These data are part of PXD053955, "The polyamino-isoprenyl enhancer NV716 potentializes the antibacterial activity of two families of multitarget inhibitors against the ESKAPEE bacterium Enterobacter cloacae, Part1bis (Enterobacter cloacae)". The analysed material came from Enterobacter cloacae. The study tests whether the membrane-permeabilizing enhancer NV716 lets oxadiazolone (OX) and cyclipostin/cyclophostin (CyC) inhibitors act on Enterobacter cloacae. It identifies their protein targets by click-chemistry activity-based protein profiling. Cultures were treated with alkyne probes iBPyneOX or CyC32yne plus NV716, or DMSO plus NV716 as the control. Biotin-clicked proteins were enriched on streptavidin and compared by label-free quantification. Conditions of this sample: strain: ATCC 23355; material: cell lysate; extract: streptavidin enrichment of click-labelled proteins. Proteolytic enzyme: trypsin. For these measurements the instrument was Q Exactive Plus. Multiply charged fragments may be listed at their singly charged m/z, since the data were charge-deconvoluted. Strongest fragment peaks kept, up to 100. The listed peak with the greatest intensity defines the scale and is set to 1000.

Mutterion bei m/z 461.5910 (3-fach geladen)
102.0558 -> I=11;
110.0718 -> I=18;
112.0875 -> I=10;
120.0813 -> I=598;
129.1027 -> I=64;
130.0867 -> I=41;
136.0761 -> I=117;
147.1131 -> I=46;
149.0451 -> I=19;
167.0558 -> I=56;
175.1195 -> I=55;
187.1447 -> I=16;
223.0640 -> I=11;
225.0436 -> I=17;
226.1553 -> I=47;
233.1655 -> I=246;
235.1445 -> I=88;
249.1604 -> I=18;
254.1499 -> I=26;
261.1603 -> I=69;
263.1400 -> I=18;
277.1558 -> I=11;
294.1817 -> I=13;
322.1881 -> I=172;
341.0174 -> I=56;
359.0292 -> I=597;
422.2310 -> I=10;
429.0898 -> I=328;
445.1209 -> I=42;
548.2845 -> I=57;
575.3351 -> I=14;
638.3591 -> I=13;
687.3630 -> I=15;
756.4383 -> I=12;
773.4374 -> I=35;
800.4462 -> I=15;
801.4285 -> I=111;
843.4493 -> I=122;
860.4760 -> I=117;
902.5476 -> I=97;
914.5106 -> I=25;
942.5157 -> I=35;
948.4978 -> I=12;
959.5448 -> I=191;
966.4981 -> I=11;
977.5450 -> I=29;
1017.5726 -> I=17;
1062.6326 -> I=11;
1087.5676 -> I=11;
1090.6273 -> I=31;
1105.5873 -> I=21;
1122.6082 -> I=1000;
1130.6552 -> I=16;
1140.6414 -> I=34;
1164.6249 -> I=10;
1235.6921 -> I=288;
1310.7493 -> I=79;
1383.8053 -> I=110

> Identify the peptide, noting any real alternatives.
FLYVGVRPEFR
Probability: 0.99

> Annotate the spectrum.
102.06 [imm E]; 112.09 [imm R-NH3]; 120.08 [imm F]; 136.08 [imm Y]; 175.12 [y(1)+]; 233.17 [a(2)+]; 235.14 [YV-CO internal]; 249.16 [LY-CO internal]; 261.16 [b(2)+]; 263.14 [YV internal]; 277.16 [LY internal]; 322.19 [y(2)+]; 422.23 [y(7)-NH3++]; 548.28 [y(4)+]; 687.36 [y(5)-NH3+]; 843.45 [y(7)-NH3+]; 860.48 [y(7)+]; 942.52 [y(8)-NH3+]; 959.54 [y(8)+]; 1105.59 [y(9)-NH3+]; 1122.61 [y(9)+]; 1235.69 [y(10)+]

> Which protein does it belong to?
6-phosphogluconolactonase (pgl, A0AB37VKR2), residues 49 to 59.